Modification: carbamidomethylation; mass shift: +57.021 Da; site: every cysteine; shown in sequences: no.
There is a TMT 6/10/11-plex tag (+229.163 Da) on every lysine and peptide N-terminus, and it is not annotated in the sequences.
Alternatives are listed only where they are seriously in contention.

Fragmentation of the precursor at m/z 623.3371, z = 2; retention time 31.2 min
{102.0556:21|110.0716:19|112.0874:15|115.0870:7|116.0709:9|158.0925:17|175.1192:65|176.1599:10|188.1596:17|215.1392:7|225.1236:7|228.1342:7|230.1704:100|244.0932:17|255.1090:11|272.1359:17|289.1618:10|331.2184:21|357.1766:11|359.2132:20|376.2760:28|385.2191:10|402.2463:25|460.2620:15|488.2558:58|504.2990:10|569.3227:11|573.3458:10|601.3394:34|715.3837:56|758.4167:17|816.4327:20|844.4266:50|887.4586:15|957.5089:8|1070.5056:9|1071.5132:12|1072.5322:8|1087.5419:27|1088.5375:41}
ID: EEINELNR [very strong]
Error: +2.6 ppm
Explained intensity: 73%
Marked peaks: 102.0556 [imm(E)] | 112.0874 [imm(R-17)] | 158.0925 [y1-17] | 175.1192 [y1] | 228.1342 [internal IN] | 230.1704 [whole tag] | 244.0932 [internal NE] | 272.1359 [y2-17] | 289.1618 [y2] | 331.2184 [a1] | 357.1766 [internal EIN] | 359.2132 [b1] | 385.2191 [y3-17] | 402.2463 [y3] | 460.2620 [a2] | 488.2558 [b2] | 573.3458 [a3] | 601.3394 [b3] | 715.3837 [b4] | 758.4167 [y6] | 816.4327 [a5] | 844.4266 [b5] | 887.4586 [y7] | 957.5089 [b6]

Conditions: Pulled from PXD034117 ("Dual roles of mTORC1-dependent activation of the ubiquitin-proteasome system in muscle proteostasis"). The analysed material came from Mus musculus. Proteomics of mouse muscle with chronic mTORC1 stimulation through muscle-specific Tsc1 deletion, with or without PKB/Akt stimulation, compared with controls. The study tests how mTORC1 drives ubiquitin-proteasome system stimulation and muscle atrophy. Protein cleavage by trypsin. Tandem mass spectra were obtained on Q Exactive HF.